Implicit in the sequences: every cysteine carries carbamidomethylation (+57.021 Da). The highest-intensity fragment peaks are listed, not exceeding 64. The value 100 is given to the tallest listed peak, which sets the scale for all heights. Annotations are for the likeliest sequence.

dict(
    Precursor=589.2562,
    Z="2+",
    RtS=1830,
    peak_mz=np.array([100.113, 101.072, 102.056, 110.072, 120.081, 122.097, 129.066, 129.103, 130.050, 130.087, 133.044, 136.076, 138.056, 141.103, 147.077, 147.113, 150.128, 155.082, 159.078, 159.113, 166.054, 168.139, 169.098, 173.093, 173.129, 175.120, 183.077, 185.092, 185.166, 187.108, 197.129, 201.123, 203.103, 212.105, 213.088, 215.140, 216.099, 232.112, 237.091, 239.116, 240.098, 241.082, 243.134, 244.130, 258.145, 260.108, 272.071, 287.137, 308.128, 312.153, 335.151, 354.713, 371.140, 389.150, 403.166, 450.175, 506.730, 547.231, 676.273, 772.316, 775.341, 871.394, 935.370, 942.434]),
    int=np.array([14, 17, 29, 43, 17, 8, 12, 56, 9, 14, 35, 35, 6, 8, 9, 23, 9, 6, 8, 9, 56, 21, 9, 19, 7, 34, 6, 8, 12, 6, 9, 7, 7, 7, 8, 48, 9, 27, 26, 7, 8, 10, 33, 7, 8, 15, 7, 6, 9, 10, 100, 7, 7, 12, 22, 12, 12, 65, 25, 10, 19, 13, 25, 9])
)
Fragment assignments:
mz,ion
102.06,imm. E
133.04,imm. C(cam)
175.12,y1
215.14,a2
243.13,b2
335.15,y2
371.14,ECV-18 internal
389.15,ECV internal
403.17,b3
450.18,y3
547.23,y4
676.27,y5
775.34,y6
935.37,y7
Best match: LECVEPN(deam)CR
Posterior probability: 99%
PTMs: deamidation on N7
Chemical formula: C46H76N14O18S2
Monoisotopic mass: 1176.4903 Da
Precursor mass error: +6.4 ppm
Share of listed intensity explained: 40%
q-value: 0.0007
Stretches of unproven order: L1-E2

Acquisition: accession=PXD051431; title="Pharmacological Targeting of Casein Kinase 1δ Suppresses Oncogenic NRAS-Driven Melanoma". The biological source of the sample is Homo sapiens. The study asks how oncogenic NRAS Q61 mutants are stabilised in melanoma and identifies CK1δ and the deubiquitinase USP46 as regulators. Tandem affinity purification coupled to mass spectrometry was used to find interactors of FLAG-S-tagged NRAS Q61R and USP46, compared with an empty vector control, in melanoma cells. Proteins were cut into peptides with trypsin. Acquisition details: instrument Q Exactive, fragmentation HCD.